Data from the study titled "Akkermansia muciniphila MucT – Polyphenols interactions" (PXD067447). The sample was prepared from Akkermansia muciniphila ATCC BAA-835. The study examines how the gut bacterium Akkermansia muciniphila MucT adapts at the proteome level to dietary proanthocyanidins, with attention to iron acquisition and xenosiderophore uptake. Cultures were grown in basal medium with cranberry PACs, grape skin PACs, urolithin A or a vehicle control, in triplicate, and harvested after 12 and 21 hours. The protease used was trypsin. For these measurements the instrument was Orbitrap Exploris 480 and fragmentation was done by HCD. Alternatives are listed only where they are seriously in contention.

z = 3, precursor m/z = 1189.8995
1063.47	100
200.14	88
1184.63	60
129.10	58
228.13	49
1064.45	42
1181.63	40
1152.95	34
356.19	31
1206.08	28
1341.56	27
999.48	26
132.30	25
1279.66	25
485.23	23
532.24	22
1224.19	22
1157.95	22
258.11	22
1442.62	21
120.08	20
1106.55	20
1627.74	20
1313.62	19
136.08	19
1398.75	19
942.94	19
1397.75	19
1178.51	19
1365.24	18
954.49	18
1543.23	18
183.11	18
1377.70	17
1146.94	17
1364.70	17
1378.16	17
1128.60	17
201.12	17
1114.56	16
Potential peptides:
- NIQETDLEDVAETLLSAVALTYDPHTDYM(ox)GAR: probable
Chemical formula: C153H239N39O57S
Intensity explained: 38%
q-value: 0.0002
Protein's organism: Akkermansia muciniphila
Measured neutral mass: 3566.677 Da
Explained peaks:
1063.47 y9
532.24 y9++
1178.51 y10
1341.56 y11
1442.62 y12
1206.08 y22++
228.13 b2
356.19 b3
485.23 b4
200.14 a2
136.08 immonium Y